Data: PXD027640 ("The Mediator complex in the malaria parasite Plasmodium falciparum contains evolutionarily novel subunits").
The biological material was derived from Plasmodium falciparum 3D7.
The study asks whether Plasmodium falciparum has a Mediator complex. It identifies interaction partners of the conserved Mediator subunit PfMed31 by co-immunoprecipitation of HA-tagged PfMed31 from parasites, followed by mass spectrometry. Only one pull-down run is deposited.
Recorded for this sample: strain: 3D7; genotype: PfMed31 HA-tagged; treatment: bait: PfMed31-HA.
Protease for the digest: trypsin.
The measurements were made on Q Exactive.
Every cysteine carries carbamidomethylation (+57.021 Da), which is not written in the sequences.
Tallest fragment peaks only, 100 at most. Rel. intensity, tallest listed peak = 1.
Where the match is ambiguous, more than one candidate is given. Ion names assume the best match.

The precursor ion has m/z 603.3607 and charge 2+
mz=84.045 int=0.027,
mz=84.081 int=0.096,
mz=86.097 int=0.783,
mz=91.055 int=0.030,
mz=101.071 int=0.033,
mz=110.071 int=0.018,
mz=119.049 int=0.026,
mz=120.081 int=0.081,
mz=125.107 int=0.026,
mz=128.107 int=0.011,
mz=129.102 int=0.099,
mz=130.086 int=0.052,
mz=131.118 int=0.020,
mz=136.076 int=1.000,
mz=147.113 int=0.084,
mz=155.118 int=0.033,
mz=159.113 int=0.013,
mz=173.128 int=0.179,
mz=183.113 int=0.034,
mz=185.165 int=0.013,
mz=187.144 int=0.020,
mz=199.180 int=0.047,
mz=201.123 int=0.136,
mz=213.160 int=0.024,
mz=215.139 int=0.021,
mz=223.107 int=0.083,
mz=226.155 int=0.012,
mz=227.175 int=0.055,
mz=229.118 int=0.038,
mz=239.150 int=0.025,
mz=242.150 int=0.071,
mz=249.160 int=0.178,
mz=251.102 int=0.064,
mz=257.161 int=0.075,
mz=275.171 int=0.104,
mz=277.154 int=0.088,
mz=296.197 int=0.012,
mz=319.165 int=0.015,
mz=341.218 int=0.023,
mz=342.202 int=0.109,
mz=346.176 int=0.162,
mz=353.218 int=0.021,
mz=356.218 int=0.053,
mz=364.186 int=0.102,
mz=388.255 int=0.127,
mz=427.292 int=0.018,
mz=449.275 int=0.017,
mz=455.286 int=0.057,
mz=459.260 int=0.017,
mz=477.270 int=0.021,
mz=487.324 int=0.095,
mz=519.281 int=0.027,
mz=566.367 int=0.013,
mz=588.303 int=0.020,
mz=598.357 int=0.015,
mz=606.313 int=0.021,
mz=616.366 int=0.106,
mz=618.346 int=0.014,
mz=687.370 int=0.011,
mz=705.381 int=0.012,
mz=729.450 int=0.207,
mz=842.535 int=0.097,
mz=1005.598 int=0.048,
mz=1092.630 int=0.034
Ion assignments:
ion	m/z
y1 +K	147.113
y2 +Q	275.171
y3 +L	388.255
y4 +V	487.324
y5 +E	616.366
y6 +L	729.450
y7 +L	842.535
y8 +Y	1005.598
y9 +S	1092.630
b2 +LS	201.123
b3 +Y	364.186
b4 +L	477.270
y1-H2O	129.102
y1-NH3	130.086
y2-H2O	257.161
y5-H2O	598.357
b2-H2O	183.113
b3-H2O	346.176
b4-H2O	459.260
a2	173.128
a4	449.275
internal VL-CO	185.165
internal LL-CO	199.180
internal VL	213.160
internal SY-CO	223.107
internal LL	227.175
internal EV	229.118
internal LQ	242.150
internal YL-CO	249.160
internal SY	251.102
internal YL	277.154
internal VLQ	341.218
internal LEV	342.202
internal LLE	356.218
internal LLEV	455.286
internal YLLE	519.281
imm. E-H2O	84.045
imm. K-NH3	84.081
imm. L/I	86.097
imm. Q	101.071
imm. Y	136.076
Assignment: LSYLLEVLQK (near certain)
Molecular formula: C57H96N12O16
Bonds covered: 9 of 9
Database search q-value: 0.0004
Protein's organism: Plasmodium falciparum
Stretches of unproven order: none